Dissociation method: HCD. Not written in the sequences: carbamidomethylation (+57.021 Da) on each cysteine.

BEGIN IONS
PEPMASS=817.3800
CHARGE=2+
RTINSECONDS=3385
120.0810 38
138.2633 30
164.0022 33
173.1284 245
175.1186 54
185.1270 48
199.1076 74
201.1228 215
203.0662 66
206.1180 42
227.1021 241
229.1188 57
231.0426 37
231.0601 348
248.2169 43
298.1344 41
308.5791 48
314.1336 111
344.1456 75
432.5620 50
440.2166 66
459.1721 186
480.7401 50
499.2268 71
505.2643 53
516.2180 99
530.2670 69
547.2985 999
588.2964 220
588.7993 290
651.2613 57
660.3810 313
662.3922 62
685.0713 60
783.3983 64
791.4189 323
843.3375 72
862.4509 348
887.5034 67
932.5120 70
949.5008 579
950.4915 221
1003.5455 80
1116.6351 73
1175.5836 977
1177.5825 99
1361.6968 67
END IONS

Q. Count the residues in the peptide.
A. Residues: 15.

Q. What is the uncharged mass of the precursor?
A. 1632.745 Da, which is the difference m/z − 1.00728 multiplied by 2.

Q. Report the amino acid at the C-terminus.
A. R (arginine).

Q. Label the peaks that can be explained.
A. 120.0810 -> Imm-F, 175.1186 -> y1+, 199.1076 -> int(PE-CO), 201.1228 -> int(DL-CO), 203.0662 -> a2+, 227.1021 -> int(PE), 229.1188 -> int(DL), 231.0601 -> b2+, 314.1336 -> int(PES), 344.1456 -> b3+, 459.1721 -> b4+, 530.2670 -> y5-NH3+, 547.2985 -> y5+, 588.2964 -> y11++, 588.7993 -> y11++ iso1, 660.3810 -> y6+, 791.4189 -> y7+, 843.3375 -> b8+, 862.4509 -> y8+, 949.5008 -> y9+, 1175.5836 -> y11+

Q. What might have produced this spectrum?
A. DDLDPESAMLPAGFR, 0.99

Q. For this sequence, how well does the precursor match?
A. The deviation from the calculated m/z of 817.3800 is 0.0 ppm.

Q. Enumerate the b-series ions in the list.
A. b2, b3, b4 and b8.

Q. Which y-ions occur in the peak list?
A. y1, y5, y6, y7, y8, y9 and y11.